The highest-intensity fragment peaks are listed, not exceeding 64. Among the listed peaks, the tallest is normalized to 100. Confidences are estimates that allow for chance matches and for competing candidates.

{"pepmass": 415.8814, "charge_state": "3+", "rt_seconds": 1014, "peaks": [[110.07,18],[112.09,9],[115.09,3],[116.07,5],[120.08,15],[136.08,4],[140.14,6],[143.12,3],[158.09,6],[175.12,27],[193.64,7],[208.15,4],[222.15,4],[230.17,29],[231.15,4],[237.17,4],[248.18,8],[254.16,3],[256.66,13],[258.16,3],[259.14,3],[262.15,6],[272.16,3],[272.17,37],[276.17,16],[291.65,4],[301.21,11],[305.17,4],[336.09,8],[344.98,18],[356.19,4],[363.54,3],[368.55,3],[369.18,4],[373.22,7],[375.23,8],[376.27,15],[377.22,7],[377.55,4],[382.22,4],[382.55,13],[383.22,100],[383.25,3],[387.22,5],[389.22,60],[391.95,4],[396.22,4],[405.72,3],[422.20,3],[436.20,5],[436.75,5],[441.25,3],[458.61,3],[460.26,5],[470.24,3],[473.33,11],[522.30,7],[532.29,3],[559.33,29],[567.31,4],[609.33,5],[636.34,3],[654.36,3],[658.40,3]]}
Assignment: (tmt)-RGS(ph)NFVTR
Reliability: firm
Molecular formula: C47[13C]4H86N16[15N]O17P
Monoisotopic mass: 1244.6230 Da
Error: -0.5 ppm
Bond coverage: 7 of 7
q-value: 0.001
Measured neutral mass: 1244.622 Da
Peak assignments: 112.09 = imm(R-17), 120.08 = imm(F), 158.09 = y1-17, 175.12 = y1, 193.64 = b1^2, 222.15 = b2^2, 230.17 = whole tag, 256.66 = b3-98^2, 259.14 = y2-17, 276.17 = y2, 375.23 = y3, 383.22 = prec-98^3, 387.22 = b5-98^2, 436.20 = b5^2, 436.75 = b6-98^2, 522.30 = y4, 636.34 = y5

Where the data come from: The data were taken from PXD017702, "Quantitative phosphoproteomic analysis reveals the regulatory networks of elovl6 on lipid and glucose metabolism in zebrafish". Sample organism: Danio rerio. Conditions of this sample: material: liver; extract: IMAC phosphopeptide enrichment; tmt mix: wild type and elovl6 knockout livers. Digestion protease: trypsin. Instrument: Q Exactive Plus; fragmentation: HCD.